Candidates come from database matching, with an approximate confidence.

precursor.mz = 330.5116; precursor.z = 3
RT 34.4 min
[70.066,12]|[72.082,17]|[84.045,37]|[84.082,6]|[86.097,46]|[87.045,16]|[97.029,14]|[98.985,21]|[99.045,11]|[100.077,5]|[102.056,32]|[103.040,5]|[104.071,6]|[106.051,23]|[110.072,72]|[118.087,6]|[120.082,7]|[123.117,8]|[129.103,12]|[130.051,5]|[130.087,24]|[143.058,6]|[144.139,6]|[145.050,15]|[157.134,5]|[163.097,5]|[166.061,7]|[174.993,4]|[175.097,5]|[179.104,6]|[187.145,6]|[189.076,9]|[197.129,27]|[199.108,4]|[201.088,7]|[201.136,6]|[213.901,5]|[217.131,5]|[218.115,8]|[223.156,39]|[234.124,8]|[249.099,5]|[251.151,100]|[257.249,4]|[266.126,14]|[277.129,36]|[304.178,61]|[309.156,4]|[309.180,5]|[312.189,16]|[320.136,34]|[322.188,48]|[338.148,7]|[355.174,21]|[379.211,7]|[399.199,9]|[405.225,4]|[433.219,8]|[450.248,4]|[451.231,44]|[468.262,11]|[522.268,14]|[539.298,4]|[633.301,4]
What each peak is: 218.115 is y2+, 355.174 is y3+, 468.262 is y4+, 539.298 is y5+, 251.151 is b2+, 322.188 is b3+, 451.231 is b4+, 522.268 is b5+, 201.088 is y2-NH3+, 338.148 is y3-NH3+, 450.248 is y4-H2O+, 304.178 is b3-H2O+, 433.219 is b4-H2O+, 223.156 is a2+, 266.126 is internal HQ, 379.211 is internal LHQ, 84.045 is Imm-E-H2O, 86.097 is Imm-L/I, 102.056 is Imm-E, 110.072 is Imm-H
Candidate: HLAEALHQA
Assignment confidence: almost certain
Chemical formula: C43H68N14O13; Protein match: Chitinase domain-containing protein 1 (CHID1, Q9BWS9); Position in protein: 211-219; Taxon: Homo sapiens

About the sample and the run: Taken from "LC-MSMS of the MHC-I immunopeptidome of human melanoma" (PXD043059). Taxonomy: Homo sapiens. Undigested sample; no protease applied. Recorded on orbitrap.